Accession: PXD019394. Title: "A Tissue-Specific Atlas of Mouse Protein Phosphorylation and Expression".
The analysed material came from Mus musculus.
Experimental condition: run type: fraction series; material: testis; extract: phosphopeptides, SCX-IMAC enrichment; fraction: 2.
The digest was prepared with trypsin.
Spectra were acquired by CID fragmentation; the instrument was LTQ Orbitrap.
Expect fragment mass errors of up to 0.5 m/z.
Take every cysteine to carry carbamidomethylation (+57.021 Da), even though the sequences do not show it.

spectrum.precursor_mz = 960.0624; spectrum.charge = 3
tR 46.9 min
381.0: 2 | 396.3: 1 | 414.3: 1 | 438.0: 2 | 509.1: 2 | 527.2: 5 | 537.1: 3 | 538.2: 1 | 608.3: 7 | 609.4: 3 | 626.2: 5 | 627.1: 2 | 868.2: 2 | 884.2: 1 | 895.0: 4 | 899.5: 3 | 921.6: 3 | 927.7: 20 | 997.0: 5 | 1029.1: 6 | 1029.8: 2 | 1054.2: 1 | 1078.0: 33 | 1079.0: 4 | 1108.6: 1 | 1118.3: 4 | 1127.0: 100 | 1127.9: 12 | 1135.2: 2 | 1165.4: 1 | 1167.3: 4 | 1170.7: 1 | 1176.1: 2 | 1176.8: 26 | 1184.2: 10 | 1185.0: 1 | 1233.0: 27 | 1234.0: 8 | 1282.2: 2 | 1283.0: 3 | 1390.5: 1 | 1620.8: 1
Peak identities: {"b5": 414.3, "b6": 527.2, "b7-18": 608.3, "b7-18 13C": 609.4, "b7": 626.2, "b7 13C": 627.1, "parent-98^3+": 927.7, "y17^2+": 997.0, "y18-98^2+": 1029.8, "y19-98^2+ or y18^2+": 1078.0, "y19^2+": 1127.0, "y20-18^2+": 1167.3, "y20^2+": 1176.8, "y21-98^2+": 1184.2, "y21^2+": 1233.0, "y22^2+": 1283.0}
Sequence: VGASVLVPYGAES(ph)SEES(ph)DEES(ph)KGLAK (0.25) / VGASVLVPYGAES(ph)S(ph)EESDEES(ph)KGLAK (0.20) / VGASVLVPYGAESS(ph)EES(ph)DEES(ph)KGLAK (0.20) / VGASVLVPYGAES(ph)S(ph)EES(ph)DEESKGLAK (0.15) / another sequence or form (0.20)
The site of the modification is ambiguous.
Protein match: Ubiquitin carboxyl-terminal hydrolase 42 (Usp42, B2RQC2)
Position in protein: 593-618
Protein's organism: Mus musculus